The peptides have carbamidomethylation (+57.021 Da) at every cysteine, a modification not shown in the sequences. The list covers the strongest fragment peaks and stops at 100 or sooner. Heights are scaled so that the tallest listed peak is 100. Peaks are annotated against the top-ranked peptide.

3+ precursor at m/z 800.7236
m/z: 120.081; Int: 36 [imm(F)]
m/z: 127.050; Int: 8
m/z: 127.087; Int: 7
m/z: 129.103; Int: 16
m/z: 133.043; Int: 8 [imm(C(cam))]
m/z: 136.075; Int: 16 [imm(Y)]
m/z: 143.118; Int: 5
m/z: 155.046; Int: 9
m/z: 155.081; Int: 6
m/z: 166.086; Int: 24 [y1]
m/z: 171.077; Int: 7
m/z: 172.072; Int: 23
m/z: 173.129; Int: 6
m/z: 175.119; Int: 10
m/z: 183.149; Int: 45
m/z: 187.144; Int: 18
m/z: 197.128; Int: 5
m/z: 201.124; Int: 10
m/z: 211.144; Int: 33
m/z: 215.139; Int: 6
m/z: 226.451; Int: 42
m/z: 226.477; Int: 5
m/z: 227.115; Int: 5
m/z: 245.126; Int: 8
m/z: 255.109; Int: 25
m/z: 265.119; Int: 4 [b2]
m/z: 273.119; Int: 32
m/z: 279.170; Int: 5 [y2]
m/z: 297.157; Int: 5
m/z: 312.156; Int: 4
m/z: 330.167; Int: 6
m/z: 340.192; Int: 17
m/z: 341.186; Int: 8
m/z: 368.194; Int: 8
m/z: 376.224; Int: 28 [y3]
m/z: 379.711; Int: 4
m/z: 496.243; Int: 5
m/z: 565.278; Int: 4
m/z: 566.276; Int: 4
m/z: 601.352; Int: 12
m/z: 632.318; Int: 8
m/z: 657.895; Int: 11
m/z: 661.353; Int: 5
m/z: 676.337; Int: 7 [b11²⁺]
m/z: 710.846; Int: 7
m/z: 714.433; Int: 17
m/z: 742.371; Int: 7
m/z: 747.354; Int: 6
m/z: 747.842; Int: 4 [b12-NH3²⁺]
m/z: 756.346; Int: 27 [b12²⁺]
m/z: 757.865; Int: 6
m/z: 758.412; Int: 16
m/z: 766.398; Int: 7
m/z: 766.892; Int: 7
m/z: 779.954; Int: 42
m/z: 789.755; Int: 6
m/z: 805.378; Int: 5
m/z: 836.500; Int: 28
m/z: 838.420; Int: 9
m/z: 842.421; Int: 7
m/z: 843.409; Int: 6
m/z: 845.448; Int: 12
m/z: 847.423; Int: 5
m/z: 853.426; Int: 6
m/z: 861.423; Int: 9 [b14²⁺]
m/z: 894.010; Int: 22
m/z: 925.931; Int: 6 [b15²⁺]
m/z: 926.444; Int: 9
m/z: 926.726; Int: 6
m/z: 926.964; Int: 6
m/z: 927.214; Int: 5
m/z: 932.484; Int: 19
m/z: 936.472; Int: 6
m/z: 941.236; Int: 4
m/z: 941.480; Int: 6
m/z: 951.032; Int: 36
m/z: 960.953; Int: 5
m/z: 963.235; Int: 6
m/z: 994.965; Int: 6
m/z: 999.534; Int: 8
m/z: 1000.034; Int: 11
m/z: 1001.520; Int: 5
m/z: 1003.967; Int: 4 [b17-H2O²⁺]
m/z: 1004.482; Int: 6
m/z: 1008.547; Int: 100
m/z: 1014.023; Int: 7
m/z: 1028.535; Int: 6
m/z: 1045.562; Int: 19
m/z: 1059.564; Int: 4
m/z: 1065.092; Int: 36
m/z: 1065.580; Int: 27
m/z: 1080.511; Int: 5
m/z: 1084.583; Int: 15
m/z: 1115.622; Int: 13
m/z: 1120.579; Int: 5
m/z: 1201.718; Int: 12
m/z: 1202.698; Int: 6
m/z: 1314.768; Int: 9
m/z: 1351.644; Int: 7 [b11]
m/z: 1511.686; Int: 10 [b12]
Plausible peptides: {"YTEKVHTSLYECPIESSPLF": "85%"}
Chemical formula: C109H162N24O35S
Monoisotopic mass: 2399.1355 Da
Mass error: +5.6 ppm
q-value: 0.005
Source protein: Laminin subunit alpha-4 (LAMA4, Q16363)
Specificity: one end was not made by the enzyme
Stretches of unproven order: Y1-T2, E3-E11, P13-I14

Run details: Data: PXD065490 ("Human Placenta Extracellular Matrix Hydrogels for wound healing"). organism=Homo sapiens. The sample: material: decellularized placental extracellular matrix. The proteins were cleaved with trypsin. Instrument for these spectra: Orbitrap Exploris 480.